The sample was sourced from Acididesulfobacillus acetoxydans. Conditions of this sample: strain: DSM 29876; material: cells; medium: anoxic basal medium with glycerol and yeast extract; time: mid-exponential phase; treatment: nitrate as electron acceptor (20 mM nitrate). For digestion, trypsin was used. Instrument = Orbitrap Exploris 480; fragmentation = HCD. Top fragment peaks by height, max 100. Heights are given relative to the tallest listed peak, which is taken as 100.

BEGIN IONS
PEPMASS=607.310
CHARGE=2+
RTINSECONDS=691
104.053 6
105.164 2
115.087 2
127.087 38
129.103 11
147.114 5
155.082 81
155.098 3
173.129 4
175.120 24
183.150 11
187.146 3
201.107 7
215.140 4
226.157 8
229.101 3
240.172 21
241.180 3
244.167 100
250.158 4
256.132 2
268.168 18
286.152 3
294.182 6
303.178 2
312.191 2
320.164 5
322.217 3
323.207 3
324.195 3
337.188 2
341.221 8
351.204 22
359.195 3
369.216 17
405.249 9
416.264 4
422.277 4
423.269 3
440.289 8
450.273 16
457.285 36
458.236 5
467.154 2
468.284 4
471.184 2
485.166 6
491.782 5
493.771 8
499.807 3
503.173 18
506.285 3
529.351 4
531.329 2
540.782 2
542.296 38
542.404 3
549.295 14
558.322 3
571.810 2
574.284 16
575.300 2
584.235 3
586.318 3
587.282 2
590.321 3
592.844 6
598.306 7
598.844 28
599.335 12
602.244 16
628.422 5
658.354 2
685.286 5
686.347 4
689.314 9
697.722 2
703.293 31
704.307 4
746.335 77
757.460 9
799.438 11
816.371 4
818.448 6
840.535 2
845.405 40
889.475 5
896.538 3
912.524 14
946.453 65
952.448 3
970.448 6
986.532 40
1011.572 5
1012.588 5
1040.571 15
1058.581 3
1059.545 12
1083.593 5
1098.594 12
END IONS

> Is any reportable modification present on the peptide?
No.

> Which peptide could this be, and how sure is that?
GPITVGDGSADPK, probability 99%

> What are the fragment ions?
147.114 y1 +K; 244.167 y2 +P; 359.195 y3 +D; 574.284 y6 +GSA; 689.314 y7 +D; 746.335 y8 +G; 845.405 y9 +V; 946.453 y10 +T; 1059.545 y11 +I; 155.082 b2 +GP; 268.168 b3 +I; 369.216 b4 +T; 468.284 b5 +V; 970.448 b11; 129.103 y1-H2O; 226.157 y2-H2O; 250.158 b3-H2O; 351.204 b4-H2O; 450.273 b5-H2O; 952.448 b11-H2O; 127.087 a2; 240.172 a3; 341.221 a4; 440.289 a5; 598.306 precursor-H2O 2+; 187.146 int. IT-CO; 215.140 int. IT; 294.182 int. PIT-H2O; 312.191 int. PIT
Likely interfering peptide: VSDREVILQR (2+, m/z 607.85): 175.120 y1; 303.178 y2; 416.264 y3; 458.236 b4; 529.351 y4; 587.282 b5; 628.422 y5; 686.347 b6; 757.460 y6; 799.438 b7; 912.524 b8